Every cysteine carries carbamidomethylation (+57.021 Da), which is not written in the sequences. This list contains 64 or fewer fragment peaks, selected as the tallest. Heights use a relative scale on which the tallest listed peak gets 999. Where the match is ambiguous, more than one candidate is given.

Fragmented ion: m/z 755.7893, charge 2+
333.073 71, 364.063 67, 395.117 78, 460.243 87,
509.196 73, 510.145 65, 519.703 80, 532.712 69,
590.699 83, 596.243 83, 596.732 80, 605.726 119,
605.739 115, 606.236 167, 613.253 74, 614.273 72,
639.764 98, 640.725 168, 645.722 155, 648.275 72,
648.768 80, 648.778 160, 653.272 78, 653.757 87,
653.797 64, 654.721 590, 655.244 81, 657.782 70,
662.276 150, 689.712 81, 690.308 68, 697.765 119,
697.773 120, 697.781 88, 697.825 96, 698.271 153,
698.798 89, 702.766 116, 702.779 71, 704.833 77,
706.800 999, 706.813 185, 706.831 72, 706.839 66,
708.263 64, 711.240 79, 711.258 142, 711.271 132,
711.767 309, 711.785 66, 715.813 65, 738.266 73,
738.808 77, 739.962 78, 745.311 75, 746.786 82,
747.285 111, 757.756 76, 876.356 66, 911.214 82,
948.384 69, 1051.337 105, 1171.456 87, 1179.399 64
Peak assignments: 460.243 -> y4; 876.356 -> y8; 1171.456 -> y10; 1051.337 -> b9; 1179.399 -> b10; 654.721 -> b11++; 711.271 -> b12++; 614.273 -> y6-H2O; 605.739 -> b11-H3PO4++; 645.722 -> b11-H2O++; 662.276 -> b12-H3PO4++; 706.800 -> precursor-H3PO4++; 746.786 -> precursor-H2O++; 747.285 -> precursor-NH3++; 606.236 -> b11-H3PO4++ isotope
Peptide call: HSDS[+79.9663]KEDDGQEIA (65%); HS[+79.9663]DSKEDDGQEIA (35%)
Same sequence; the site is what is uncertain.
Protein match: CD276 antigen (CD276, Q5ZPR3) | Protein positions: 522-534

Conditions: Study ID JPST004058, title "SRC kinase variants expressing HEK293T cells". Taxonomy: Homo sapiens. Sample details: strain: HEK293T; material: cell lysate; extract: TiO2 phosphopeptide enrichment. Proteolytic enzyme: trypsin.